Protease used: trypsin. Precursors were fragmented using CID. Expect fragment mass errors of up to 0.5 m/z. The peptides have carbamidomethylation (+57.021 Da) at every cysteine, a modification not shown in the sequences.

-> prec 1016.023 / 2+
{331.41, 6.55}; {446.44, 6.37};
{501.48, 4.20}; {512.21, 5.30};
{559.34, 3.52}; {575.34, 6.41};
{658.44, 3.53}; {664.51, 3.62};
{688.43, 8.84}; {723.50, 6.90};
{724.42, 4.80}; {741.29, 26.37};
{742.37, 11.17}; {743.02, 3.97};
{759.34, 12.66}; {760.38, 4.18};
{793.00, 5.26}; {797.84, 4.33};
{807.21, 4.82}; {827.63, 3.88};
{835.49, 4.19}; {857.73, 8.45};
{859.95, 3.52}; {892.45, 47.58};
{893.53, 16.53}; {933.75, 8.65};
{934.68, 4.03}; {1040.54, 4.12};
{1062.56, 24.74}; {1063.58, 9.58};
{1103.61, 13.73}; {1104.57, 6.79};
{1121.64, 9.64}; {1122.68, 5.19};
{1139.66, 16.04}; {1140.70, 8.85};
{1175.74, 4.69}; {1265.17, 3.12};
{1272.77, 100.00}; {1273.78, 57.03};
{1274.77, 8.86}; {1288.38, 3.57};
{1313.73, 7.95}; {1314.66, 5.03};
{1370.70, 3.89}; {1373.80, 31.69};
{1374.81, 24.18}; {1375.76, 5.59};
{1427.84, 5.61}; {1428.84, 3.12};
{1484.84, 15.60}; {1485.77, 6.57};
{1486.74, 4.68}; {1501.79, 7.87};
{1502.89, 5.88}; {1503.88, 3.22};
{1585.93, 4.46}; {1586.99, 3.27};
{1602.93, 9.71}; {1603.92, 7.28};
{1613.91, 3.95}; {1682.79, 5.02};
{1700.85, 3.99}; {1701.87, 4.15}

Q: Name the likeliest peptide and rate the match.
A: EAVETQTPIAVGFIEDPSK, probability 0.99

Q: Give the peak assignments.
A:
y12: 1272.77
y12 iso1: 1273.78
y8: 892.45
y13: 1373.80
b7-H2O: 741.29
y10: 1062.56
y13 iso1: 1374.81
y8 iso1: 893.53
b11: 1139.66
y14-NH3: 1484.84
b7: 759.34
y15: 1602.93
b11-H2O: 1121.64
y10 iso1: 1063.58
b11 iso1: 1140.70
y6: 688.43
y16-H2O 2+: 857.73
y14: 1501.79
y15 iso1: 1603.92
y14-NH3 iso1: 1485.77
y5: 575.34
y14 iso1: 1502.89
b5-H2O: 512.21
y15-H2O 2+: 793.00
b16-H2O: 1682.79
y11: 1175.74
y7: 835.49
b7 iso1: 760.38
b16 iso1: 1701.87
b10: 1040.54
b16: 1700.85
b6: 658.44

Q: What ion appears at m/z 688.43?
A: The ion at m/z 688.43 is y6, corresponding to the last 6 residues (IEDPSK), charge 1+.

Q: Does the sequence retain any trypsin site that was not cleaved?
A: No.

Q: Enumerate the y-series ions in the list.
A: y5, y6, y7, y8, y10, y11, y12, y13, y14 and y15.

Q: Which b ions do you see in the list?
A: b6, b7, b10, b11 and b16.